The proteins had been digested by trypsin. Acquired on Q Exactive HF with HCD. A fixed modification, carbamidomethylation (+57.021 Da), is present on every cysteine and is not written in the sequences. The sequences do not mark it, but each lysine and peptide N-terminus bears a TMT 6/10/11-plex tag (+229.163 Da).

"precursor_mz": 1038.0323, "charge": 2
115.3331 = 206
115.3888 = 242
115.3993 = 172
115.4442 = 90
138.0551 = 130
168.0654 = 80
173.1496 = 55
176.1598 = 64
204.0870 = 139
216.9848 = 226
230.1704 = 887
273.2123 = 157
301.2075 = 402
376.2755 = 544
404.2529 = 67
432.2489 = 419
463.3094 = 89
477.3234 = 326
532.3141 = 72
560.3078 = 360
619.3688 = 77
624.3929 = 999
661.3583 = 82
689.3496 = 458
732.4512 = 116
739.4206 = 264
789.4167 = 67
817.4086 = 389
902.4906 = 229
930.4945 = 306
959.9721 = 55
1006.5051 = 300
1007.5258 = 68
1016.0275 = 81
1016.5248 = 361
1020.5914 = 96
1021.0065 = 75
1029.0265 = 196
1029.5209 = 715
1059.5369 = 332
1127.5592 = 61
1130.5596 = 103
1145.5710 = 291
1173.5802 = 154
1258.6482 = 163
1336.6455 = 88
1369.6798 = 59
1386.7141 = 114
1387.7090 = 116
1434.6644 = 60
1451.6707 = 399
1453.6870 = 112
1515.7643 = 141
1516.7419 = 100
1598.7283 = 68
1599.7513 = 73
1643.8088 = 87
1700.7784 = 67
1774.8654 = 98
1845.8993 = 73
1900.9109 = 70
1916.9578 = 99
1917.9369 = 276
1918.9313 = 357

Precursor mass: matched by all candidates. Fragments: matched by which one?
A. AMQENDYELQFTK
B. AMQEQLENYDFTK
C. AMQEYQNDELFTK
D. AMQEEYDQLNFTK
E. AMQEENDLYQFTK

AMQEQLENYDFTK, option B. b and y ions matched to peaks: 13 for A, 23 for B, 13 for C, 13 for D and 13 for E.

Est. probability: 99%
Assignments: 230.1704 cleaved tag, 273.2123 a1, 301.2075 b1, 376.2755 y1, 404.2529 a2, 432.2489 b2, 477.3234 y2, 532.3141 a3, 560.3078 b3, 624.3929 y3, 661.3583 a4, 689.3496 b4, 739.4206 y4, 789.4167 a5, 817.4086 b5, 902.4906 y5, 930.4945 b6, 1016.5248 y6, 1029.0265 p-H2O 2+, 1029.5209 p-NH3 2+, 1059.5369 b7, 1127.5592 y7-H2O, 1145.5710 y7, 1173.5802 b8, 1258.6482 y8, 1336.6455 b9, 1369.6798 y9-NH3, 1386.7141 y9, 1387.7090 y9 isotope, 1451.6707 b10, 1515.7643 y10, 1598.7283 b11, 1643.8088 y11, 1774.8654 y12